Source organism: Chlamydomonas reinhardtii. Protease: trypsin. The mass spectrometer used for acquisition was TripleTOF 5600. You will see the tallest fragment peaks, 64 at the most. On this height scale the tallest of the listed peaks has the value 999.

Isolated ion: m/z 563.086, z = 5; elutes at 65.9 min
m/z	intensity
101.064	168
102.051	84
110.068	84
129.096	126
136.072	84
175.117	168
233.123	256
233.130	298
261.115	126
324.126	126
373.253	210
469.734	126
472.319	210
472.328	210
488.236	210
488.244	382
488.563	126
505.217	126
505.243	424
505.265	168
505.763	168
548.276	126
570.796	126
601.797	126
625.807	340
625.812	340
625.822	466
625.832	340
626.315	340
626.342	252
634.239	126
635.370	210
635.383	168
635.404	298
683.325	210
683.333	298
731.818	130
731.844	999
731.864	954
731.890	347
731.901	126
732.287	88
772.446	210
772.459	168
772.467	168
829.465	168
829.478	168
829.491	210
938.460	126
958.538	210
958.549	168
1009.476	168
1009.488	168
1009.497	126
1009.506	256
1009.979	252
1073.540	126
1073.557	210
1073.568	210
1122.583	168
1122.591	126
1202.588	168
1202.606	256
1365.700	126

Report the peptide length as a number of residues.
24 amino acid residues.

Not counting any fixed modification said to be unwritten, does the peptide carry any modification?
Yes, it has oxidation on M6.

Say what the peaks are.
175.117	y1 +R
373.253	y3 +VV
472.328	y4 +V
635.383	y5 +Y
772.446	y6 +H
829.465	y7 +G
1073.540	y9 +DE
1202.588	y10 +E
601.797	y10 2+
683.325	y11 2+ +Y
731.844	y12 2+ +P
488.236	y12 3+
1009.476	b9
505.243	b9 2+
1122.583	b10 +L
625.812	b11 2+ +Q
634.239	int PYEDE
626.315	b11 2+ isotope

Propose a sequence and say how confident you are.
KPAHEM[+15.9949]LDALQVPYEDEGHYVVVR, 0.99

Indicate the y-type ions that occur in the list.
y1, y3, y4, y5, y6, y7, y9, y10, y11 and y12.

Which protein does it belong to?
Thiamine thiazole synthase, chloroplastic (THI1, A8J9T5), residues 146 to 169.